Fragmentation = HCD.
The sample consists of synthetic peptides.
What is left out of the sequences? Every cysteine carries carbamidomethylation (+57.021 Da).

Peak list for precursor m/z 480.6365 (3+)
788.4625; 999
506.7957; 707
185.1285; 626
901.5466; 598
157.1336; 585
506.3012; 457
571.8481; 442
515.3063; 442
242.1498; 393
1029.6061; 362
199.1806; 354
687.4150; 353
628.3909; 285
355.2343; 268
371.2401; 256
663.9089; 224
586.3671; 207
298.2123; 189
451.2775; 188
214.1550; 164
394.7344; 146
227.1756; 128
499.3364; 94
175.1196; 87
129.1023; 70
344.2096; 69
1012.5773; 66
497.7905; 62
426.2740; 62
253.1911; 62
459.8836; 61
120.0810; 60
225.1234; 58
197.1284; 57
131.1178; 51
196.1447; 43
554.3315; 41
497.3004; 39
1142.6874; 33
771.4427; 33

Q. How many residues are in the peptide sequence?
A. A total of 13 residues.

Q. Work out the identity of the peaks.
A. 175.1196 (y1+) | 371.2401 (y3+) | 499.3364 (y4+) | 586.3671 (y5+) | 687.4150 (y6+) | 344.2096 (y6++) | 788.4625 (y7+) | 394.7344 (y7++) | 901.5466 (y8+) | 451.2775 (y8++) | 1029.6061 (y9+) | 515.3063 (y9++) | 1142.6874 (y10+) | 571.8481 (y10++) | 628.3909 (y11++) | 663.9089 (y12++) | 185.1285 (b2+) | 298.2123 (b3+) | 771.4427 (y7-NH3+) | 1012.5773 (y9-NH3+) | 506.3012 (y9-H2O++) | 506.7957 (y9-NH3++) | 157.1336 (a2+) | 197.1284 (int PV) | 199.1806 (int LI-CO) | 214.1550 (int IQ-CO) | 227.1756 (int LI) | 242.1498 (int IQ) | 355.2343 (int LIQ) | 426.2740 (int ALIQ)

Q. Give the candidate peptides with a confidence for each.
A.
- LALIQITTSKPVR (confidence 0.99)

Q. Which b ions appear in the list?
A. b2 and b3.

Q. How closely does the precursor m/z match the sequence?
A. Theoretical m/z 480.6363; mass error +0.4 ppm.

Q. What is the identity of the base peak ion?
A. Peak at m/z 788.4625, assigned y7+: the last 7 residues (TTSKPVR), charge 1+.

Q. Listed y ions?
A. y1, y3, y4, y5, y6, y7, y8, y9, y10, y11 and y12.